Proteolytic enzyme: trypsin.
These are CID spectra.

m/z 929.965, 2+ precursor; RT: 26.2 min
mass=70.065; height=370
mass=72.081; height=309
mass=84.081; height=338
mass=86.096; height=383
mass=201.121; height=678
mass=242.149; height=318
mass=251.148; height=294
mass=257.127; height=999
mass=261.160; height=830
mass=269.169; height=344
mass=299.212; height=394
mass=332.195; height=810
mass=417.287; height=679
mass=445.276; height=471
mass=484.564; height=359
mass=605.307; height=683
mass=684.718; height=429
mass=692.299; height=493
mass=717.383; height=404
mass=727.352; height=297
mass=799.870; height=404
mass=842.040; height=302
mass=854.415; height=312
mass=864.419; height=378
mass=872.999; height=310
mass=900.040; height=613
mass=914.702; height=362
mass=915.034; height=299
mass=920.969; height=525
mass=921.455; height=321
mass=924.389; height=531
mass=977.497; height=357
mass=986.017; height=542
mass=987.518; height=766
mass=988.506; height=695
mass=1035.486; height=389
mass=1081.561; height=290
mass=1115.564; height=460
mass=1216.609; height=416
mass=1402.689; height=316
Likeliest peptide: SIAGQWTQPVWMGELR
Chance of being right: 0.90
Chemical formula: C84H127N23O23S; Intensity explained: 28%; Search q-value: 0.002; Precursor neutral mass: 1857.915 Da; Order not fixed by the main ion series: S1-I2, A3-Q5, Q8-W11, M12-R16
Matched peaks: 70.065 = imm. P, 72.081 = imm. V, 86.096 = imm. L/I, 201.121 = b_2, 242.149 = int IAG, 605.307 = y_5, 854.415 = b_8-H2O, 920.969 = precursor-H2O^2, 921.455 = precursor-NH3^2, 1115.564 = y_9, 1216.609 = y_10, 1402.689 = y_11